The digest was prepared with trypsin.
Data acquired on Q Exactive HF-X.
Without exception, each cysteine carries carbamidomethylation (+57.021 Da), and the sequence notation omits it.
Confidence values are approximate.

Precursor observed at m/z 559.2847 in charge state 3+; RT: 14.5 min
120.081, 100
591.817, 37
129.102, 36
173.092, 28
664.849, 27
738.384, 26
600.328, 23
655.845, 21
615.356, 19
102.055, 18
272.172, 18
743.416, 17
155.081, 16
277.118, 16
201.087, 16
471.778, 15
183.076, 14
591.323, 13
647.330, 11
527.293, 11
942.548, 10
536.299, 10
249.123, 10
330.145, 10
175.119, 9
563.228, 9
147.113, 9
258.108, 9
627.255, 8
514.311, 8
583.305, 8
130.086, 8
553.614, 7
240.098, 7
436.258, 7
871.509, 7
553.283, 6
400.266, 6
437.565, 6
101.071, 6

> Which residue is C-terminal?
R (arginine).

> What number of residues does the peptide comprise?
Residue count: 14.

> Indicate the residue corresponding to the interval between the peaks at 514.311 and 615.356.
The observed gap, 101.045, agrees with the residue mass of threonine (T), 101.048.

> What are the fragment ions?
101.071 immonium Q | 102.055 a1 | 120.081 immonium F | 173.092 a2 | 175.119 y1 | 183.076 b2-H2O | 201.087 b2 | 240.098 internal-EQ-H2O | 249.123 internal-FE-CO | 258.108 internal-EQ | 272.172 y2 | 277.118 internal-FE | 330.145 b3-H2O | 400.266 y3 | 436.258 y7²⁺ | 471.778 y8²⁺ | 514.311 y4 | 527.293 y9-H2O²⁺ | 536.299 y9²⁺ | 553.283 p-H2O³⁺ | 553.614 p-NH3³⁺ | 591.323 y10-H2O²⁺ | 591.817 y10-NH3²⁺ | 600.328 y10²⁺ | 615.356 y5 | 655.845 y11-H2O²⁺ | 664.849 y11²⁺ | 738.384 y12²⁺ | 743.416 y6 | 871.509 y7 | 942.548 y8

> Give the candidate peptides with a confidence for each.
EAFEQEAKQTNKPR
Confidence: 99%
Not ruled out: none found

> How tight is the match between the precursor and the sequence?
Calculated m/z: 559.2848; error: -0.2 ppm.